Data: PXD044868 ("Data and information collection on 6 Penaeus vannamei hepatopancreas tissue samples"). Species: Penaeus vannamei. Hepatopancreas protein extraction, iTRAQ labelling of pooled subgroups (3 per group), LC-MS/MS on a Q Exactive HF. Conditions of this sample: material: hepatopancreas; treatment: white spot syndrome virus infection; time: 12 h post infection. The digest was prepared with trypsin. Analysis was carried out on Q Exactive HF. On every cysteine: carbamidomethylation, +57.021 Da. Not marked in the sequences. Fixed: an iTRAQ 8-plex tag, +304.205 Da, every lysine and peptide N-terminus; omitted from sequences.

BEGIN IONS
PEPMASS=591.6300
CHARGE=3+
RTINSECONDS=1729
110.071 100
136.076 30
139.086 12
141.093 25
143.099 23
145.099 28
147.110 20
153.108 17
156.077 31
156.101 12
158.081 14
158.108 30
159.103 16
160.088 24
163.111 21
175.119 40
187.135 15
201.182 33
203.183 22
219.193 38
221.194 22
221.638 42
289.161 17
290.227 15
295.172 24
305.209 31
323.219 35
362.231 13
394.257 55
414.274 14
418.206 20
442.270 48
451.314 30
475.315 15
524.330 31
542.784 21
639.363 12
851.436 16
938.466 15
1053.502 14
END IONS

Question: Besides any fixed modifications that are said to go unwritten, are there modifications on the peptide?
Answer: No, none.

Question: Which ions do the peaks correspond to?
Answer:
- 110.07: immonium H
- 442.27: b1
- 221.64: b1^2+
- 175.12: y1
- 524.33: y4
- 295.17: b2^2+
- 418.21: b4^2+
- 851.44: y7
- 938.47: y8
- 414.27: a1
- 1053.50: y9
- 639.36: y5

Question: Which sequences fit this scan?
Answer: HFMDSPDDHIVR (very strong, 99%)

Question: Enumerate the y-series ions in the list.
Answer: y1, y4, y5, y7, y8 and y9.

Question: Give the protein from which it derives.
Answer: Putative epidermal retinol dehydrogenase 2-like isoform X1 (C7M84_014524, A0A423ST77), residues 254 to 265.

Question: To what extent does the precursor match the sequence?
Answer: With a calculated m/z of 591.6279, the error comes to +3.6 ppm.